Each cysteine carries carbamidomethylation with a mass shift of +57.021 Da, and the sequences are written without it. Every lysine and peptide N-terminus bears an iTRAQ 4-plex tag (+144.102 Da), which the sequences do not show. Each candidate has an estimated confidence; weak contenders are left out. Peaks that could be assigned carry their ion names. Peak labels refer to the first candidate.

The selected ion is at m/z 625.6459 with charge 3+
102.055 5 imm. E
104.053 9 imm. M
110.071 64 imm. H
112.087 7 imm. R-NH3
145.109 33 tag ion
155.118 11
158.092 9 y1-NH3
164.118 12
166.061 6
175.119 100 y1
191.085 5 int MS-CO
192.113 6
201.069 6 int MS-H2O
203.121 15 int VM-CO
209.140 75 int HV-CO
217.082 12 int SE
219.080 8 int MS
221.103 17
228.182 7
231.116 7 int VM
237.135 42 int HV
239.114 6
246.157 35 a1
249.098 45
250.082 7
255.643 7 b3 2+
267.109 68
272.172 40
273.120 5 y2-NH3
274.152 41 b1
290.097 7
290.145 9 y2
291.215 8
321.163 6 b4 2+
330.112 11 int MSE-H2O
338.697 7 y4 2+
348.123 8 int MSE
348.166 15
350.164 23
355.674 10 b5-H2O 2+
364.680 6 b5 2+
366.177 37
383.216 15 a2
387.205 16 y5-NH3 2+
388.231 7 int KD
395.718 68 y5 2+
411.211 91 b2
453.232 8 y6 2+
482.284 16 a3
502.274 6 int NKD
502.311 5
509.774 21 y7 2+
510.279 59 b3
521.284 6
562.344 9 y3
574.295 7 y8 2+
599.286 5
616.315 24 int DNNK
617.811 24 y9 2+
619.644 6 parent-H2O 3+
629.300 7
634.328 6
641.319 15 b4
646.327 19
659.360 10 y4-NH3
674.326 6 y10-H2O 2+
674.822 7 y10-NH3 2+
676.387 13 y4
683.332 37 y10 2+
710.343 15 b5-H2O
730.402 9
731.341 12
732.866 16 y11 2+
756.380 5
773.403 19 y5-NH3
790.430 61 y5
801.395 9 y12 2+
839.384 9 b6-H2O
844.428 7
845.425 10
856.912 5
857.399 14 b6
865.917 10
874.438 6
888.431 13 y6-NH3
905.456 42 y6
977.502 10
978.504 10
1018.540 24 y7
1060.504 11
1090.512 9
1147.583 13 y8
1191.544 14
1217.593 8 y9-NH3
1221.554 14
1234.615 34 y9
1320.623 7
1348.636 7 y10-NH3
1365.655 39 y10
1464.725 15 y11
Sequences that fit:
#1 EHVMSEIDNNKDR: firm, 99%
Mods: only the fixed ones | Formula: C71[13C]6H127N23[15N]2O27S | Theoretical neutral mass: 1873.9196 Da | Matched intensity: 73% | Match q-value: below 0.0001 | Source protein: Nucleobindin-2 (Nucb2, P81117) | Position in protein: 299-311 | Order not shown by the fragments: none

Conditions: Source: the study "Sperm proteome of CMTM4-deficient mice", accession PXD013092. organism=Mus musculus. Sample conditions: material: sperm; itraq mix: Cmtm4 knockout and wild type. Cleavage enzyme: trypsin. Instrument of acquisition: Q Exactive.